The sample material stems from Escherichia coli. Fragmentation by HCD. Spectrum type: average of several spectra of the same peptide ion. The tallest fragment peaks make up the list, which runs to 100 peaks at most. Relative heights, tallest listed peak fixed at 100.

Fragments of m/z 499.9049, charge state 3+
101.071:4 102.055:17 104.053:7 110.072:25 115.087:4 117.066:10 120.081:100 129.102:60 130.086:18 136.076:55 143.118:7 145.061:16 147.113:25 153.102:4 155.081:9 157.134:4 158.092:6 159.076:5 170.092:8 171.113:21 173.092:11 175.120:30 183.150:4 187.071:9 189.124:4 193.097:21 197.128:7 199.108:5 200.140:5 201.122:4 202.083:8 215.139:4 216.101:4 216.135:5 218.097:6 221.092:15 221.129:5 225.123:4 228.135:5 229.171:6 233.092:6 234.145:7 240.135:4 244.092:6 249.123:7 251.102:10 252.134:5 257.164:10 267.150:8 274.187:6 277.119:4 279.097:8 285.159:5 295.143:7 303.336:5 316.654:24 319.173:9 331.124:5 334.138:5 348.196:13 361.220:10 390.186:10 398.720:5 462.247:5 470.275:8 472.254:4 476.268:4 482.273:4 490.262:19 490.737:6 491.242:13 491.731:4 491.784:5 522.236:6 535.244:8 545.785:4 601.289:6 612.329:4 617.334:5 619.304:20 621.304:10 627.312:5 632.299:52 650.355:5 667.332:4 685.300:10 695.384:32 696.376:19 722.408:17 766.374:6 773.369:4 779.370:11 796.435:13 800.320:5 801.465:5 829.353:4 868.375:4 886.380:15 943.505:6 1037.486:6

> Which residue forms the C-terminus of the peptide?
Residue: arginine (R).

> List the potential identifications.
NMSKAEAFEESVR
Match probability: 99%
Other possibilities: nothing close

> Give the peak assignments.
E immonium = 102.055, M immonium = 104.053, F immonium = 120.081, y1-NH3 = 158.092, y1 = 175.120, a2 = 218.097, y2-NH3 = 257.164, y2 = 274.187, y3 = 361.220, y4-H2O = 472.254, y4 = 490.262, y5-H2O = 601.289, y5 = 619.304, y6 = 766.374, y9 = 1037.486

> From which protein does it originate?
Oligopeptide transport ATP-binding protein OppD (oppD, P76027), residues 136 to 148.

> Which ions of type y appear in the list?
y1, y2, y3, y4, y5, y6 and y9.

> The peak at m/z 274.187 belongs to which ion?
At m/z 274.187: y2, corresponding to the last 2 residues (VR), charge 1+.